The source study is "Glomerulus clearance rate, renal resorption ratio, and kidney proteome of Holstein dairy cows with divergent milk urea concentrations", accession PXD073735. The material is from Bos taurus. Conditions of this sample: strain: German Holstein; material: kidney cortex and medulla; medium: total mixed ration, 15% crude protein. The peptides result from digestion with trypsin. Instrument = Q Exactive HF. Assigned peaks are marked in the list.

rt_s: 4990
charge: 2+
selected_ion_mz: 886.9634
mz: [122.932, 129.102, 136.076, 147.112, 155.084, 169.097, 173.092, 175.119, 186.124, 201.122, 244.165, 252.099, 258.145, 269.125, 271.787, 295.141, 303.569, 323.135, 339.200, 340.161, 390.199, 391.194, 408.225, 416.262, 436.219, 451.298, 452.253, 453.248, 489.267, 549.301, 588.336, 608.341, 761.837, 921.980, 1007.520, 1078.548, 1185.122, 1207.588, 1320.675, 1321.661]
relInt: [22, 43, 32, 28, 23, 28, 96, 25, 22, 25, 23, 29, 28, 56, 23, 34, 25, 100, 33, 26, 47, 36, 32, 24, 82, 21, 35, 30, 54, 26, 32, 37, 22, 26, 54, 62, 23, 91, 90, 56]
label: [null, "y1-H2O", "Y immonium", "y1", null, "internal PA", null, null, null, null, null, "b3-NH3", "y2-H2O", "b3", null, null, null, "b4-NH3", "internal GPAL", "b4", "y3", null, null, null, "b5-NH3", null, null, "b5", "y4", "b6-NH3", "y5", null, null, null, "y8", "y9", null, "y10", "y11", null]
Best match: NGPALLEAYQQVVNEK
Certainty: 99%
Modified residues: none
Calculated monoisotopic mass: 1771.9105 Da
Bond coverage: 10 of 15
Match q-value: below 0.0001
Source protein: Drebrin-like protein (DBNL, A6H7G2)
Residues: 8-23
Organism: Bos taurus
Observed mass: 1771.912 Da
Order taken from the database: N1-P3, Y9-Q11, N14-E15